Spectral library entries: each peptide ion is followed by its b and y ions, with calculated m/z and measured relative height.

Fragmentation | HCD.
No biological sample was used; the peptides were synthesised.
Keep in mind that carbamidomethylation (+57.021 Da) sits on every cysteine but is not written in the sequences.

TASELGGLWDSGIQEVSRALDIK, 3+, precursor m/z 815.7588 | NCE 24
173.092 = 19 [b2], 260.197 = 18 [y2], 389.167 = 15 [b4], 502.251 = 12 [b5], 708.396 = 10 [y13++], 765.910 = 13 [y14++], 858.949 = 34 [y15++], 915.457 = 11 [b9],
944.002 = 32 [y17++], 972.513 = 100 [y18++], 1029.055 = 40 [y19++], 1093.540 = 19 [b21++], 1093.576 = 19 [y20++], 1137.092 = 37 [y21++]

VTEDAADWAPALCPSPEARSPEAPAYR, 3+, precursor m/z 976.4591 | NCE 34
175.119 = 27 [y1], 201.123 = 14 [b2], 330.166 = 2 [b3], 338.182 = 3 [y2], 445.193 = 10 [b4], 506.272 = 10 [y4], 516.230 = 6 [b5], 559.291 = 8 [y10++],
577.309 = 30 [y5], 587.267 = 3 [b6], 672.339 = 7 [y12++], 702.294 = 5 [b7], 764.381 = 20 [y14++], 803.405 = 10 [y7], 844.396 = 14 [y15++], 888.373 = 3 [b8],
890.437 = 6 [y8], 900.939 = 6 [y16++], 936.457 = 4 [y17++], 959.411 = 3 [b9], 984.983 = 100 [y18++], 1020.502 = 39 [y19++], 1113.542 = 21 [y20++], 1117.575 = 5 [y10],
1171.055 = 9 [y21++], 1242.092 = 2 [y23++], 1299.606 = 2 [y24++], 1527.755 = 2 [y14]

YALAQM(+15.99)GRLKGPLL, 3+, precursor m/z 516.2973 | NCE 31
132.102 = 4 [y1], 235.108 = 46 [b2], 245.186 = 2 [y2], 342.239 = 5 [y3], 348.192 = 5 [b3], 399.260 = 8 [y4], 419.229 = 1 [b4], 427.285 = 1 [y8++],
500.802 = 3 [y9++], 527.355 = 2 [y5], 564.832 = 20 [y10++], 600.350 = 62 [y11++], 640.439 = 1 [y6], 656.892 = 100 [y12++], 692.411 = 49 [y13++], 853.562 = 3 [y8],
1000.597 = 2 [y9], 1128.656 = 1 [y10], 1199.693 = 1 [y11]

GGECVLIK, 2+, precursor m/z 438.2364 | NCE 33
115.050 = 22 [b2], 147.113 = 100 [y1], 244.093 = 6 [b3], 260.197 = 45 [y2], 373.281 = 28 [y3], 381.215 = 11 [y6++], 472.349 = 14 [y4], 632.380 = 51 [y5],
761.423 = 19 [y6]

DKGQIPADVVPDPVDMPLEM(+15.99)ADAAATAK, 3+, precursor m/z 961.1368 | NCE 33
147.113 = 29 [y1], 218.150 = 15 [y2], 244.129 = 10 [b2], 319.198 = 17 [y3], 390.235 = 18 [y4], 429.209 = 18 [b4], 532.309 = 18 [y6], 542.293 = 61 [b5],
602.798 = 83 [y12++], 647.336 = 20 [y7], 668.318 = 14 [y13++], 718.373 = 18 [y8], 825.410 = 34 [b8], 865.408 = 31 [y9], 924.479 = 50 [b9], 929.932 = 19 [y18++],
979.466 = 16 [y19++], 994.451 = 29 [y10], 1023.547 = 100 [b10], 1107.535 = 20 [y11], 1204.588 = 83 [y12], 1235.627 = 34 [b12], 1450.655 = 27 [y14]

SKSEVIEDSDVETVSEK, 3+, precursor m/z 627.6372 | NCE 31
147.113 = 11 [y1], 216.134 = 14 [b2], 276.155 = 8 [y2], 303.166 = 2 [b3], 322.684 = 1 [b6++], 363.187 = 49 [y3], 387.206 = 5 [b7++], 396.211 = 3 [y7++],
432.209 = 12 [b4], 444.719 = 2 [b8++], 462.256 = 19 [y4], 488.235 = 3 [b9++], 497.240 = 1 [y9++], 531.277 = 48 [b5], 545.749 = 3 [b10++], 563.304 = 58 [y5],
595.283 = 1 [b11++], 644.361 = 39 [b6], 692.346 = 100 [y6], 710.328 = 1 [b13++], 773.404 = 14 [b7], 791.415 = 36 [y7], 888.431 = 16 [b8], 906.441 = 25 [y8],
975.463 = 5 [b9], 993.474 = 15 [y9], 1090.490 = 37 [b10], 1108.500 = 17 [y10], 1189.558 = 4 [b11], 1237.543 = 8 [y11]

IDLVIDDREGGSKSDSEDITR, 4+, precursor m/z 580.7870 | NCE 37
175.119 = 85 [y1], 229.118 = 92 [b2], 276.167 = 18 [y2], 389.251 = 82 [y3], 504.278 = 62 [y4], 525.757 = 11 [y9++], 535.280 = 13 [b9++], 551.255 = 19 [y15+++],
563.276 = 12 [b16+++], 563.791 = 11 [b10++], 569.273 = 12 [y10++], 626.294 = 21 [y12++], 627.292 = 39 [y17+++], 633.320 = 36 [y5], 660.315 = 87 [y18+++], 698.010 = 41 [y19+++],
720.352 = 99 [y6], 768.866 = 27 [y14++], 826.380 = 52 [y15++], 835.379 = 52 [y7], 883.893 = 26 [y16++], 922.411 = 94 [y8], 940.435 = 51 [y17++], 989.969 = 100 [y18++],
1046.511 = 27 [y19++]

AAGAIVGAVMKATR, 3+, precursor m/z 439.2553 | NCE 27
143.081 = 35 [b2], 175.119 = 23 [y1], 200.103 = 20 [b3], 271.140 = 12 [b4], 276.167 = 28 [y2], 347.204 = 7 [y3], 353.207 = 2 [y6++], 388.726 = 3 [y7++],
417.237 = 39 [y8++], 466.771 = 74 [y9++], 475.299 = 6 [y4], 485.281 = 2 [b11++], 523.313 = 51 [y10++], 558.832 = 21 [y11++], 587.342 = 100 [y12++], 606.339 = 12 [y5],
622.861 = 22 [y13++], 705.408 = 10 [y6], 776.445 = 5 [y7], 833.466 = 36 [y8], 932.535 = 12 [y9]

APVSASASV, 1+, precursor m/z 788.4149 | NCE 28
118.086 = 1 [y1], 169.097 = 33 [b2], 205.118 = 12 [y2], 268.166 = 45 [b3], 276.155 = 8 [y3], 355.198 = 96 [b4], 363.187 = 13 [y4], 426.235 = 100 [b5],
434.225 = 12 [y5], 513.267 = 95 [b6], 521.257 = 46 [y6], 584.304 = 97 [b7], 620.325 = 4 [y7], 671.336 = 56 [b8], 717.378 = 22 [y8]

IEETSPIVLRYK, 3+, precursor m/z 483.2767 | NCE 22
147.113 = 1 [y1], 243.134 = 30 [b2], 290.184 = 1 [y4++], 310.176 = 1 [y2], 339.719 = 1 [y5++], 372.177 = 2 [b3], 396.261 = 1 [y6++], 444.787 = 7 [y7++],
466.277 = 1 [y3], 473.224 = 1 [b4], 488.303 = 7 [y8++], 538.827 = 14 [y9++], 560.256 = 1 [b5], 569.827 = 1 [b10++], 579.361 = 4 [y4], 603.348 = 100 [y10++],
651.359 = 1 [b11++], 657.309 = 1 [b6], 667.869 = 64 [y11++], 678.430 = 5 [y5], 770.393 = 1 [b7], 791.514 = 1 [y6], 869.461 = 1 [b8], 888.567 = 2 [y7],
975.599 = 1 [y8], 1076.646 = 1 [y9]

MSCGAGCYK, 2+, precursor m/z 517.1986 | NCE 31
147.113 = 18 [y1], 219.080 = 19 [b2], 310.176 = 6 [y2], 408.162 = 29 [y7++], 470.207 = 7 [y3], 527.228 = 27 [y4], 598.265 = 25 [y5], 655.287 = 100 [y6],
815.317 = 63 [y7], 902.349 = 77 [y8]

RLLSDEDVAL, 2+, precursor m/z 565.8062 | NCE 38
132.102 = 14 [y1], 203.139 = 12 [y2], 270.192 = 1 [b2], 383.277 = 3 [b3], 470.309 = 2 [b4], 585.336 = 12 [b5], 714.378 = 7 [b6], 748.336 = 1 [y7],
829.405 = 100 [b7], 928.473 = 9 [b8], 999.511 = 4 [b9]

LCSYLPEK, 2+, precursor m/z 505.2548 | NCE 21
147.113 = 4 [y1], 274.122 = 52 [b2], 276.155 = 1 [y2], 361.154 = 4 [b3], 368.697 = 1 [y6++], 373.208 = 21 [y3], 448.713 = 22 [y7++], 486.292 = 5 [y4],
524.217 = 3 [b4], 637.301 = 4 [b5], 649.356 = 9 [y5], 736.388 = 100 [y6], 863.397 = 1 [b7], 896.418 = 23 [y7]

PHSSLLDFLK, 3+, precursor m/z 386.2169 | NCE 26
147.113 = 13 [y1], 204.136 = 1 [y3++], 205.095 = 1 [b4++], 235.119 = 16 [b2], 260.197 = 16 [y2], 261.650 = 1 [y4++], 318.192 = 6 [y5++], 322.151 = 3 [b3],
407.265 = 20 [y3], 409.183 = 25 [b4], 522.292 = 100 [y4], 635.376 = 34 [y5], 748.460 = 1 [y6], 750.378 = 1 [b7]